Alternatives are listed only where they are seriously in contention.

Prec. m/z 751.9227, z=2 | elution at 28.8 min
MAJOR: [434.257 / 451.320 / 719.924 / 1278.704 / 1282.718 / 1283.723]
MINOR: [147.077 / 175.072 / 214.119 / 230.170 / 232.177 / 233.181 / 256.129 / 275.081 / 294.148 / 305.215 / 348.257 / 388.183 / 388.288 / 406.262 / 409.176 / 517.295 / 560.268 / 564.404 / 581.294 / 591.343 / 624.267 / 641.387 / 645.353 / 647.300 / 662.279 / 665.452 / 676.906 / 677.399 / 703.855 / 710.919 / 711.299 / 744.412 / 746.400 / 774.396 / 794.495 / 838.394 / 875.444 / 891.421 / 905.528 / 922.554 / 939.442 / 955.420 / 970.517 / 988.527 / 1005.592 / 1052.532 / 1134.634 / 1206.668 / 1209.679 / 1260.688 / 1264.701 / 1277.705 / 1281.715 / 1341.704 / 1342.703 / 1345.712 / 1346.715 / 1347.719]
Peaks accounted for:
451.320	y1
564.404	y2
665.452	y3
794.495	y4
922.554	y5
434.257	b1
581.294	b2
838.394	b4
939.442	b5
1052.532	b6
905.528	y5-NH3
1005.592	y6-CH4SO
517.295	b2-CH4SO
645.353	b3-CH4SO
774.396	b4-CH4SO
875.444	b5-CH4SO
988.527	b6-CH4SO
406.262	a1
719.924	precursor-CH4SO^2
305.215	whole tag
Peptide call: (tmtpro)-EM(ox)QETLK(tmtpro) (99%)
Mods: a TMTpro tag on the N-terminus, oxidation on M2 and a TMTpro tag on K7 | Chemical formula: C52[13C]14H113N11[15N]4O21S | Calculated mass: 1501.8307 Da | Error: +0.1 ppm | Explained intensity: 47% | Backbone bonds with an ion: 6 of 6 | Protein's organism: Homo sapiens | Measured neutral mass: 1501.831 Da

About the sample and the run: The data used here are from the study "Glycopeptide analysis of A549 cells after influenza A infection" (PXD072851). The sample: organism: Homo sapiens; influenza A virus; strain: A549; material: cells; fraction: F13. Digestion: trypsin. The data were collected using HCD fragmentation.